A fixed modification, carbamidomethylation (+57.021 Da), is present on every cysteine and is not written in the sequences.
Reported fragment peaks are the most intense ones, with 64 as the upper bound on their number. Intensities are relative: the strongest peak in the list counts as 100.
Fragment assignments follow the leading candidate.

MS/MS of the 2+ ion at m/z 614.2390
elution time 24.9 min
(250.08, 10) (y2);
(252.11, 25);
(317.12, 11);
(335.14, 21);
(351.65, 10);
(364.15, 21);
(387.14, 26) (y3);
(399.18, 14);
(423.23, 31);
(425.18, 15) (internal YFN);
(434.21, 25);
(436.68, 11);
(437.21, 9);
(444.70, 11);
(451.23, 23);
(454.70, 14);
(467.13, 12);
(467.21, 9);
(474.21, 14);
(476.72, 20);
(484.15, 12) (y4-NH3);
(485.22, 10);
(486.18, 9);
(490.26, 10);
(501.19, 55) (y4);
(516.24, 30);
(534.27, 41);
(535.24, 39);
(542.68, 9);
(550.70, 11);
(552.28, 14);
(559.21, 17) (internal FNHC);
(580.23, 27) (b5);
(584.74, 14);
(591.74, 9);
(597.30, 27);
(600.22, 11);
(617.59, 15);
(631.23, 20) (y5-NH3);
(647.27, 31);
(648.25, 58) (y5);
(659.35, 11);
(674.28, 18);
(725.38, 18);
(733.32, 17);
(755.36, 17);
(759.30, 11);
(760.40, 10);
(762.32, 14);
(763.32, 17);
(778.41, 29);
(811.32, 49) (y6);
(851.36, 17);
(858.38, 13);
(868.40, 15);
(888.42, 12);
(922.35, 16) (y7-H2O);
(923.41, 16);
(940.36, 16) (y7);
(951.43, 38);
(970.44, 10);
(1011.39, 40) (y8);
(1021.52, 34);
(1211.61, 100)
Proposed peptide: SEAEYFNHCA, confident, 99%
Modified residues: only the fixed ones | Molecular formula: C52H70N14O19S | Theoretical neutral mass: 1226.4662 Da | Precursor mass error: -2.3 ppm | Matched intensity: 27% | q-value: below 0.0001 | Measured neutral mass: 1226.463 Da

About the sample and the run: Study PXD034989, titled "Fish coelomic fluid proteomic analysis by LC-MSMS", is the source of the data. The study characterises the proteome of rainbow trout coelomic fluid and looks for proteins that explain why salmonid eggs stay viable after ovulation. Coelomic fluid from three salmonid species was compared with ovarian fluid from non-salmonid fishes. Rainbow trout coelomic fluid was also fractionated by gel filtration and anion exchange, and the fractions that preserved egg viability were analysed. The proteins had been digested by trypsin. Spectra were acquired on timsTOF Pro.